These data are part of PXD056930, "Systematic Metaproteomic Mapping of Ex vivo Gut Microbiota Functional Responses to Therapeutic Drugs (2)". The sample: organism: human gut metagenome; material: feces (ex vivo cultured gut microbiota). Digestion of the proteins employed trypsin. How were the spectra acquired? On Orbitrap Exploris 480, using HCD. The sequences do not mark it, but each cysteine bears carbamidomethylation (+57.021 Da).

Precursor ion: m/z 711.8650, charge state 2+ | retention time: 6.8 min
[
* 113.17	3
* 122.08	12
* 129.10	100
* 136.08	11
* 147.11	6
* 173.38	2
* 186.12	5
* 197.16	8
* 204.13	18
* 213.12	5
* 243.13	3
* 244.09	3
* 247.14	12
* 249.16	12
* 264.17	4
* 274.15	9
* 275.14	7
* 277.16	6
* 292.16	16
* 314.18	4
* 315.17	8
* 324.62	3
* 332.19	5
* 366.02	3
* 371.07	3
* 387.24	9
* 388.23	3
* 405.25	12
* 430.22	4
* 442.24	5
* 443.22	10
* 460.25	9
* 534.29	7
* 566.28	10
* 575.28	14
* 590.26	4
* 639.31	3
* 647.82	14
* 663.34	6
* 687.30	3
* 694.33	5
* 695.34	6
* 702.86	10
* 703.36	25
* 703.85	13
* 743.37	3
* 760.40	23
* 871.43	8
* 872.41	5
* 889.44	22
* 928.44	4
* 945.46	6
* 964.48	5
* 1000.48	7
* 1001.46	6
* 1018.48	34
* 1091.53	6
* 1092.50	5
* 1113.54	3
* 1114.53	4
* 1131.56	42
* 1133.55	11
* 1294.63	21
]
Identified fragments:
- y(1), 147.11
- y(2), 204.13
- y(3), 332.19
- y(4), 460.25
- y(5), 575.28
- y(7), 760.40
- y(8), 889.44
- y(9), 1018.48
- y(10), 1131.56
- y(10)^2, 566.28
- y(11), 1294.63
- y(11)^2, 647.82
- b(2), 292.16
- b(3), 405.25
- b(4), 534.29
- b(5), 663.34
- b(9), 1091.53
- y(1)-H2O, 129.10
- y(2)-H2O, 186.12
- y(3)-H2O, 314.18
- y(3)-NH3, 315.17
- y(4)-H2O, 442.24
- y(4)-NH3, 443.22
- y(7)-NH3, 743.37
- y(8)-H2O, 871.43
- y(8)-NH3, 872.41
- y(9)-NH3, 1001.46
- y(10)-NH3, 1114.53
- b(2)-H2O, 274.15
- b(2)-NH3, 275.14
- b(3)-H2O, 387.24
- b(8)-H2O, 945.46
- a(2), 264.17
- parent-H2O^2, 702.86
- int. IE, 243.13
- int. DQ, 244.09
- int. YI-CO, 249.16
- int. YI, 277.16
- imm. Y, 136.08
Shortlist:
- KYIEEGKDQQGK - 0.99
Modifications: none; Matched intensity: 77%; Order not fixed by the main ion series: G6-K7